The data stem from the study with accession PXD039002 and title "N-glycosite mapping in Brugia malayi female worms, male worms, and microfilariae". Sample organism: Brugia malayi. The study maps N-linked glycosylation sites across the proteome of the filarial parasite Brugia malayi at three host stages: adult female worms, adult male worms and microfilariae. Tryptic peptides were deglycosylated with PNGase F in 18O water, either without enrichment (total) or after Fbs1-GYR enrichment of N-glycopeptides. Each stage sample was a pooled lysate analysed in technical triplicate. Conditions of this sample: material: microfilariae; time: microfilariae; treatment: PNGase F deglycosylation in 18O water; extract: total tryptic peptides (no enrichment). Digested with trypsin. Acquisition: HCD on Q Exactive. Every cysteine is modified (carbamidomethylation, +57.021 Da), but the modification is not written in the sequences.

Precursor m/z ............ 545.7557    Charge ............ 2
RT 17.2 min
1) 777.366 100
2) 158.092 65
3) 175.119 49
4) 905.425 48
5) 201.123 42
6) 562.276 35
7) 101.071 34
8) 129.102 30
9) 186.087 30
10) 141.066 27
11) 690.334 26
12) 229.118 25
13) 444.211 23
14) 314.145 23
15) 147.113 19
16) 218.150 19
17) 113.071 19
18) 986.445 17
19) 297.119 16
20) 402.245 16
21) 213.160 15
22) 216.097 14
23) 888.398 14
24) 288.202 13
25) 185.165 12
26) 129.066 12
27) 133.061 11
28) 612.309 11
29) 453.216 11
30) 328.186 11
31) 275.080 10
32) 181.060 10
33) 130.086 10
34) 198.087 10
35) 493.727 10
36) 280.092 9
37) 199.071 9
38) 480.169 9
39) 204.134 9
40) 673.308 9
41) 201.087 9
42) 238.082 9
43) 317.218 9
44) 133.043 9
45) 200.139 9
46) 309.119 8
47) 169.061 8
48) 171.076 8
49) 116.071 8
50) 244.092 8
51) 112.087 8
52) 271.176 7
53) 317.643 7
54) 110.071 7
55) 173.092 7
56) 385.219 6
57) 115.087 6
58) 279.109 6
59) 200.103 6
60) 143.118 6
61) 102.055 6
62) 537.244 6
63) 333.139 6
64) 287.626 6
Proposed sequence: NAQSQCNLR [0.99]
Chemical formula: C41H71N17O16S
Calculated mass: 1089.4985 Da
Precursor error: -1.6 ppm
Share of listed intensity explained: 56%
Cleavages seen: 7 of 8
Protein's organism: Brugia malayi
Precursor neutral mass: 1089.497 Da
Stretches of unproven order: N1-A2
What each peak is: imm Q = 101.071, imm R-NH3 = 112.087, imm C(cam) = 133.043, a2 = 158.092, b2-NH3 = 169.061, y1 = 175.119, b2 = 186.087, QS-H2O internal = 198.087, AQ internal = 200.103, QS internal = 216.097, y2-NH3 = 271.176, CN internal = 275.080, y2 = 288.202, b3-NH3 = 297.119, b3 = 314.145, y3-NH3 = 385.219, y3 = 402.245, y7-H2O 2+ = 444.211, y7 2+ = 453.216, precursor-NH3 2+ = 537.244, y4 = 562.276, y5-NH3 = 673.308, y5 = 690.334, y6 = 777.366, y7-NH3 = 888.398, y7 = 905.425